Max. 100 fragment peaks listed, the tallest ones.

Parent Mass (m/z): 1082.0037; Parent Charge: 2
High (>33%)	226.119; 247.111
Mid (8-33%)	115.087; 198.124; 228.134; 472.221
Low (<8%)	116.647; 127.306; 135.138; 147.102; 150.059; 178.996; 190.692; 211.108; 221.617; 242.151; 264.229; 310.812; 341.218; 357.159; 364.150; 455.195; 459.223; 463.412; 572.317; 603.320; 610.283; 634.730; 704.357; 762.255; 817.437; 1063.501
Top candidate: VQIFDTLMDLDDDGIPQPM
ID confidence: 99%
Molecular formula: C94H147N21O33S2
Theoretical neutral mass: 2161.9912 Da
Specificity: one end was not made by the enzyme
Residues whose order the peaks leave open: V1-Q2, F4-D5, M8-D9, L10-I15, P16-Q17
Peaks accounted for: y1 = 150.059, y2 = 247.111, y4 = 472.221, b2 = 228.134, b3 = 341.218, b5 = 603.320, b6 = 704.357, b7 = 817.437, b9 = 1063.501, y3-H2O = 357.159, y4-NH3 = 455.195, b2-NH3 = 211.108, internal PQ-CO = 198.124, internal PQ = 226.119, internal QI = 242.151, internal FDT = 364.150

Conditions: Digested with trypsin. Peptides were fragmented with HCD and the spectra were recorded on Q Exactive HF.